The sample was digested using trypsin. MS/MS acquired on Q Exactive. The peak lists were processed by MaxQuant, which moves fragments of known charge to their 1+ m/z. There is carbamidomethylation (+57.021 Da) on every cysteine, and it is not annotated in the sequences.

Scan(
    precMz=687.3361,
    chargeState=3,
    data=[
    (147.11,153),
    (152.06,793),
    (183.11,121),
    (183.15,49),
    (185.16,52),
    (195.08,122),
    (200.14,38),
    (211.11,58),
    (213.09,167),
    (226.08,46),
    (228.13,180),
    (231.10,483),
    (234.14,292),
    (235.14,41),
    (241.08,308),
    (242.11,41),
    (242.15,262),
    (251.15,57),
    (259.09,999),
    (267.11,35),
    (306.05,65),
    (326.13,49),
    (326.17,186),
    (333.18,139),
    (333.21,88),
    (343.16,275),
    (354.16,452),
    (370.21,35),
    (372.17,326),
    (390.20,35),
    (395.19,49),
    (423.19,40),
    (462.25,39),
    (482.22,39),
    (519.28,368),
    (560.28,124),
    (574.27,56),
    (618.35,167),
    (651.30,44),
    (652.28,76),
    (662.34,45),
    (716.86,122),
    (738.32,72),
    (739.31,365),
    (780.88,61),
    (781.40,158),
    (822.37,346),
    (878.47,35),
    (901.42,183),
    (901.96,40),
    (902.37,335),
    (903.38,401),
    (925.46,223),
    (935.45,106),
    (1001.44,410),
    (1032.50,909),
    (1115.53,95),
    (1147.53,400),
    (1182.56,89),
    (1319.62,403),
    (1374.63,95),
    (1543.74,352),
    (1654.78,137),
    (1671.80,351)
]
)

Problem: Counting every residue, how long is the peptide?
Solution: Residue count: 18.

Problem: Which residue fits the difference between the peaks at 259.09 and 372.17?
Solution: Observed 113.08, residue mass 113.08, matched to leucine or isoleucine (L/I).

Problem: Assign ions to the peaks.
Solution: y1 = 147.11, y2 = 234.14, y3 = 333.21, y4 = 462.25, y5 = 519.28, y6 = 618.35, y7 = 781.40, y9 = 925.46, y11 = 1182.56, y12 = 1319.62, y13²⁺ = 716.86, y14²⁺ = 780.88, b2 = 259.09, b3 = 372.17, y14-NH3 = 1543.74, y15-NH3 = 1671.80, b2-H2O = 241.08, b3-H2O = 354.16, b4-H2O = 482.22, a2 = 231.10, internal LQ = 242.15, internal LH = 251.15, internal HE = 267.11, internal LQQ = 370.21

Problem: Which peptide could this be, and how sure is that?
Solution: EELQQLHEQGSYVGEVSK (near certain, 99%)

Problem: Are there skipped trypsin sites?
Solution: No missed sites.